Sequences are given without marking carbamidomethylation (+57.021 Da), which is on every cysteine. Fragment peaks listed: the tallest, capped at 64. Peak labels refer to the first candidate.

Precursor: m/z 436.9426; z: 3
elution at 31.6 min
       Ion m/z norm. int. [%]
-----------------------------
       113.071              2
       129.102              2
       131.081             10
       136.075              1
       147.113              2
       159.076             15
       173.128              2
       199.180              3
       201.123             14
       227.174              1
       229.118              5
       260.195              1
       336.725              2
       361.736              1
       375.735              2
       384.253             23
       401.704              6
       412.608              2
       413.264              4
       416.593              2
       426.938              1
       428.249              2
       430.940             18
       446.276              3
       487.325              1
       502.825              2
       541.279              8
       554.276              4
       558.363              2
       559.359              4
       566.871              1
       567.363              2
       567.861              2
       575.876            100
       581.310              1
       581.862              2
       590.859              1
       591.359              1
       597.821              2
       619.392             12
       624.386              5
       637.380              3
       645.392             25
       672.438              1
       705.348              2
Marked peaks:
| m/z | ion |
|---|---|
| 129.102 | y1-H2O |
| 131.081 | a2 |
| 147.113 | y1 |
| 159.076 | b2 |
| 199.180 | internal II-CO |
| 227.174 | internal II |
| 260.195 | y2 |
| 336.725 | y5++ |
| 375.735 | b7++ |
| 384.253 | y9+++ |
| 413.264 | y10+++ |
| 430.940 | precursor-H2O+++ |
| 446.276 | y3 |
| 559.359 | y4 |
| 567.363 | y9-NH3++ |
| 567.861 | y9-NH3++ M+1 |
| 575.876 | y9++ |
| 581.862 | b10++ |
| 619.392 | y10++ |
| 637.380 | b6 |
| 672.438 | y5 |
Leading candidate: ASPRPKIIWLK (confident)
Modifications: none | Elemental formula: C63H105N17O13 | Error: -1.4 ppm | Backbone bonds with an ion: 7 of 10 | Order taken from the database: P3-K6

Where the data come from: Experimental condition: run type: standard. The spectra were recorded with HCD fragmentation. The peptides are synthetic standards.